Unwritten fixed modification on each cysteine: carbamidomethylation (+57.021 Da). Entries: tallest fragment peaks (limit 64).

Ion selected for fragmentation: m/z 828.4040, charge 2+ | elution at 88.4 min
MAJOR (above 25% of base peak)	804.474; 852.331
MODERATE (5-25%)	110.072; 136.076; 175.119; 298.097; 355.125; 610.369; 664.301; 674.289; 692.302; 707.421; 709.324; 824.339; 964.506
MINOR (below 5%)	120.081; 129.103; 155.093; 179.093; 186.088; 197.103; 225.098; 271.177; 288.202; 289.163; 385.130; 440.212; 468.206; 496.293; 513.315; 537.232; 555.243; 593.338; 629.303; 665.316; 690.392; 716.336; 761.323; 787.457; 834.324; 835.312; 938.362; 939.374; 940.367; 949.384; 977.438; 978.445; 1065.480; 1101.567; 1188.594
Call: [-17.0265]-QQDLSHCPPPPQLR
Match confidence: 99%
Molecular formula: C71H110N22O22S | Theoretical neutral mass: 1654.7886 Da | Precursor mass error: +2.9 ppm | Explained intensity: 86% | Backbone bonds with an ion: 10 of 13 | Observed mass: 1654.793 Da | Residues whose order the peaks leave open: Q1-D3, P11-Q12
Fragment ions: 110.072 (imm H), 175.119 (y1), 197.103 (internal-SH-CO), 225.098 (internal-SH), 271.177 (y2-NH3), 288.202 (y2), 298.097 (internal-HC), 355.125 (b3), 385.130 (internal-SHC), 440.212 (a4), 468.206 (b4), 496.293 (y4-NH3), 513.315 (y4), 537.232 (b5-H2O), 555.243 (b5), 593.338 (y5-NH3), 610.369 (y5), 664.301 (a6), 674.289 (b6-H2O), 690.392 (y6-NH3), 692.302 (b6), 707.421 (y6), 804.474 (y7), 824.339 (a7), 834.324 (b7-H2O), 835.312 (b7-NH3), 852.331 (b7), 949.384 (b8), 964.506 (y8), 1101.567 (y9), 1188.594 (y10)

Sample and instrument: Organism: Homo sapiens. Experimental condition: strain: HEK293T; material: cells; method: Q Exactive, data-dependent MS/MS. The enzyme used for digestion was trypsin. Tandem mass spectra were obtained by HCD.